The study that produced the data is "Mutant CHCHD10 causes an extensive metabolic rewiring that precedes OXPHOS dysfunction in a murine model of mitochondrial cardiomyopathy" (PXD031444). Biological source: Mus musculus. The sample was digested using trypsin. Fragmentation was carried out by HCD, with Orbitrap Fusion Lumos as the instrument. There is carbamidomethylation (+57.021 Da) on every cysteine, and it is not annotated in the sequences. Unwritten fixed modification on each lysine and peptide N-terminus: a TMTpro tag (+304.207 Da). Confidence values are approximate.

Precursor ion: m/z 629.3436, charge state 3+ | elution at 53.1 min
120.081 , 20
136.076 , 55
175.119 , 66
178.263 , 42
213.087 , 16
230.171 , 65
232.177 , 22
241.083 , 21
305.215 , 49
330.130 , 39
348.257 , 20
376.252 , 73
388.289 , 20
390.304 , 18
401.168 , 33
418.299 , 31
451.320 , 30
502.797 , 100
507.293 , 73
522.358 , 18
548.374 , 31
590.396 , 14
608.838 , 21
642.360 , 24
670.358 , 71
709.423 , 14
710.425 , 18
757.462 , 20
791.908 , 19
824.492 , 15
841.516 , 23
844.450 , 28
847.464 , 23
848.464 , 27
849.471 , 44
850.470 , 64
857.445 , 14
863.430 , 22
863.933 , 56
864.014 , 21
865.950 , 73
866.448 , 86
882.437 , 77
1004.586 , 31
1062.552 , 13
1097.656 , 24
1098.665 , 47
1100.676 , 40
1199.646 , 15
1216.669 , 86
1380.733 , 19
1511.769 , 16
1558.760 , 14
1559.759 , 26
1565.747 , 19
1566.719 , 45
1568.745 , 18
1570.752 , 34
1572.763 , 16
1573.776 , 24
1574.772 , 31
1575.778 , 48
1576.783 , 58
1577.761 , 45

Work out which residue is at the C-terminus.
R, that is, arginine.

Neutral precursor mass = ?
In daltons, 1885.009, from (m/z − 1.00728) × 3.

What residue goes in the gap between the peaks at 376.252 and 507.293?
Observed 131.041, residue mass 131.040, matched to methionine (M).

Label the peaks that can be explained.
502.797 = y5²⁺; 1216.669 = y7; 882.437 = b5; 376.252 = b1; 507.293 = b2; 670.358 = b3; 175.119 = y1; 136.076 = Imm-Y; 305.215 = intact tag; 1004.586 = y5; 642.360 = a3; 841.516 = y4; 608.838 = y7²⁺; 348.257 = a1; 120.081 = Imm-F; 1199.646 = y7-NH3; 824.492 = y4-NH3; 590.396 = y2-NH3

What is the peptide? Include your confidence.
AMYPDYFSKR
Reliability: high, 99%

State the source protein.
NADH dehydrogenase [ubiquinone] 1 beta subcomplex subunit 9 (Ndufb9, Q9CQJ8), residues 113 to 122.

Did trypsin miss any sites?
It contains 1, located after K9.

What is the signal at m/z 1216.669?
The ion y7 gives the peak at m/z 1216.669; it corresponds to the last 7 residues (PDYFSKR), charge 1+.

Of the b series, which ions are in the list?
b1, b2, b3 and b5.